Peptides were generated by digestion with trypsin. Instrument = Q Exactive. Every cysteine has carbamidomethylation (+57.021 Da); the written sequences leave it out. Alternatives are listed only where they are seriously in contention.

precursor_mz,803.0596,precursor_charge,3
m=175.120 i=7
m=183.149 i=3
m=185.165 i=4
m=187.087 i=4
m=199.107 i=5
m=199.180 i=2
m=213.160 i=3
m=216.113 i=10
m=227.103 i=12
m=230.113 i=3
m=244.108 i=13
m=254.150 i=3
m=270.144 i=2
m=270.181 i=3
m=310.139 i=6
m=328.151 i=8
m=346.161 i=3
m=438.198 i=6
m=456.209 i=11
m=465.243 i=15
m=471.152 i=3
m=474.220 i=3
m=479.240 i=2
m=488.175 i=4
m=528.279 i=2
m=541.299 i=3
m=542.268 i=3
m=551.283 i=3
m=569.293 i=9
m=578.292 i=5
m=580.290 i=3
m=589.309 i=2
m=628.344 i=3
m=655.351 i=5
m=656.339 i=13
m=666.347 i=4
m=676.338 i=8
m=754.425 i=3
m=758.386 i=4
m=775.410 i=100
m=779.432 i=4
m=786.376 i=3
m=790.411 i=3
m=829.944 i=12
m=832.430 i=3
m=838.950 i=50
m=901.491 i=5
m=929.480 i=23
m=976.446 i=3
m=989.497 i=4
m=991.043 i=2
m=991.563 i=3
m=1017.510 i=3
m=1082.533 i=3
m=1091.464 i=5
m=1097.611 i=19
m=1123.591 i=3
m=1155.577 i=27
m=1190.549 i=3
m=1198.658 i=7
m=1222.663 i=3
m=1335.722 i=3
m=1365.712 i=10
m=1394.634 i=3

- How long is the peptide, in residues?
  It has 20 residues.

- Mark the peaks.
  - 175.120: y1+ +R
- 542.268: y4+ +THE
- 655.351: y5+ +L
- 754.425: y6+ +V
- 901.491: y7+ +F
- 1097.611: y9+ +PV
- 1198.658: y10+ +T
- 1335.722: y11+ +H
- 838.950: y14++ +PPF
- 989.497: y17++ +GED
- 1082.533: y18++ +W
- 244.108: b2+ +GW
- 829.944: y14-H2O++
- 216.113: a2+
- 310.139: int(DPP)
- 479.240: int(PPFH)
- 488.175: int(WGED)
- 580.290: int(PPFHT)

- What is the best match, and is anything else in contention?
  {"GWWGEDPPFHTPVFVLTHER": 0.99}
Likely also present: LVGFVDWDTAGPSSR [z=2] - b2+ 213.160, b3+ 270.181, y9+ 976.446, y11+ 1190.549, y13+ 1394.634